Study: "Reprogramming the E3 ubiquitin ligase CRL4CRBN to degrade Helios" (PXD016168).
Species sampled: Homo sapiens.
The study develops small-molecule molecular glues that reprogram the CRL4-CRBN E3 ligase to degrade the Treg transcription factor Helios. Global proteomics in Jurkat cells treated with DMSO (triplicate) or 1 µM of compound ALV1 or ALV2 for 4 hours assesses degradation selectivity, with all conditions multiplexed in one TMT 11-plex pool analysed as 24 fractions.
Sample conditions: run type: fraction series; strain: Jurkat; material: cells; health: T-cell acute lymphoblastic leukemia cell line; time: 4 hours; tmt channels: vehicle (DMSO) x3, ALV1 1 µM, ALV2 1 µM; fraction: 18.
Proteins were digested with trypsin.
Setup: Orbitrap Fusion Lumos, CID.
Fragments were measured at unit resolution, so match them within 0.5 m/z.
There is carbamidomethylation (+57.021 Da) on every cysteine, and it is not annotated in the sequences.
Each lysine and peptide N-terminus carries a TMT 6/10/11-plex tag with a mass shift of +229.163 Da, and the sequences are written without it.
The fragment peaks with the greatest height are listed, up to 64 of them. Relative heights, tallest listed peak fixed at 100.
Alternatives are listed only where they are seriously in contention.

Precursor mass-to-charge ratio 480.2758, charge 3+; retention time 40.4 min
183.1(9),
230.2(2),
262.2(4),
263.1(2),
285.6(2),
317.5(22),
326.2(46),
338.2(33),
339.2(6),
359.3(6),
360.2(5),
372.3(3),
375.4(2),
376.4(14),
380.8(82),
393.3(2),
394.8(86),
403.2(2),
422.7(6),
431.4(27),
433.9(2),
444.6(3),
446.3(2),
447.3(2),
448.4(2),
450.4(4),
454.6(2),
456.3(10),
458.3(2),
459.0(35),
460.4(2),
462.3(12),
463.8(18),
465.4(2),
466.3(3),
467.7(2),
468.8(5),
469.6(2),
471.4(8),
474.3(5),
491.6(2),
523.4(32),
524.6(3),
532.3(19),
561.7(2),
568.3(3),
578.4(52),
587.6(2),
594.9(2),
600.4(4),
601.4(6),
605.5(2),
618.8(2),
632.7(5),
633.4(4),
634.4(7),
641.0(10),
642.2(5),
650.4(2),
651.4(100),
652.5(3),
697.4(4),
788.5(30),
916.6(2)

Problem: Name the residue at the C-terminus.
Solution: Lysine, written K.

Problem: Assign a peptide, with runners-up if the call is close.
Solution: YGQPIQM[Oxidation]K
Probability: 99%
Alternatives: none

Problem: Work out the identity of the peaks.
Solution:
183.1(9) unassigned,
230.2(2) unassigned,
262.2(4) unassigned,
263.1(2) unassigned,
285.6(2) unassigned,
317.5(22) unassigned,
326.2(46) y3(2+),
338.2(33) b4(2+),
339.2(6) unassigned,
359.3(6) y1-NH3,
360.2(5) unassigned,
372.3(3) unassigned,
375.4(2) unassigned,
376.4(14) y1,
380.8(82) unassigned,
393.3(2) unassigned,
394.8(86) b5(2+),
403.2(2) unassigned,
422.7(6) unassigned,
431.4(27) y5(2+),
433.9(2) unassigned,
444.6(3) unassigned,
446.3(2) unassigned,
447.3(2) unassigned,
448.4(2) unassigned,
450.4(4) unassigned,
454.6(2) unassigned,
456.3(10) unassigned,
458.3(2) unassigned,
459.0(35) b6(2+),
460.4(2) unassigned,
462.3(12) unassigned,
463.8(18) unassigned,
465.4(2) unassigned,
466.3(3) unassigned,
467.7(2) unassigned,
468.8(5) unassigned,
469.6(2) unassigned,
471.4(8) unassigned,
474.3(5) unassigned,
491.6(2) unassigned,
523.4(32) y2,
524.6(3) y2 13C,
532.3(19) b7(2+),
561.7(2) unassigned,
568.3(3) unassigned,
578.4(52) b3,
587.6(2) unassigned,
594.9(2) unassigned,
600.4(4) unassigned,
601.4(6) unassigned,
605.5(2) unassigned,
618.8(2) unassigned,
632.7(5) unassigned,
633.4(4) y3-H2O,
634.4(7) y3-NH3,
641.0(10) unassigned,
642.2(5) unassigned,
650.4(2) unassigned,
651.4(100) y3,
652.5(3) y3 13C,
697.4(4) unassigned,
788.5(30) b5,
916.6(2) b6

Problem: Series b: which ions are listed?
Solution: b3, b4, b5, b6 and b7.